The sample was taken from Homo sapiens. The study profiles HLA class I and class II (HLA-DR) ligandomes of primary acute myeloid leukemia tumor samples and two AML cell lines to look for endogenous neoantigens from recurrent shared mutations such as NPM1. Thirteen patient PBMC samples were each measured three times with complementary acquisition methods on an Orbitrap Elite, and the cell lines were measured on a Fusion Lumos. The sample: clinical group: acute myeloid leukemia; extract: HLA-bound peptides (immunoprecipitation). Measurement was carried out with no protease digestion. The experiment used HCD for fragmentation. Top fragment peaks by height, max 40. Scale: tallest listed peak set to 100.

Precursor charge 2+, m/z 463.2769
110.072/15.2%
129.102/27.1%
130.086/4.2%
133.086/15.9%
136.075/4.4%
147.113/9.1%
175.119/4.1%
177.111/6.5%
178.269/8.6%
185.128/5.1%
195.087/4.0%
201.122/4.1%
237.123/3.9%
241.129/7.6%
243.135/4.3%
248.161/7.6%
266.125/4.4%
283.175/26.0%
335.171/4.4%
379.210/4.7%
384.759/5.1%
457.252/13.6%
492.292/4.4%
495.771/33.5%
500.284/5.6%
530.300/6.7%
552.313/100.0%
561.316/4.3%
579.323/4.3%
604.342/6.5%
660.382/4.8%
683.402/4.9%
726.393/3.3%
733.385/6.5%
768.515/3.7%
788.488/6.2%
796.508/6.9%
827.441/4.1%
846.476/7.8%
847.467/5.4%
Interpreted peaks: immonium H = 110.072, y1-H2O = 129.102, y1-NH3 = 130.086, y1 = 147.113, b2 = 195.087, y2 = 248.161, b3 = 266.125, b4 = 379.210, b5 = 492.292, b6-H2O = 561.316, b6 = 579.323, b7-H2O = 660.382, y8 = 788.488
ID: HGAIISVTK
Match confidence: confident, 99%
Alternative assignments: none found
Modified residues: none
Protein match: Ribonuclease P protein subunit p29 (POP4, O95707)
Measured neutral mass: 924.539 Da
Residues whose order the peaks leave open: none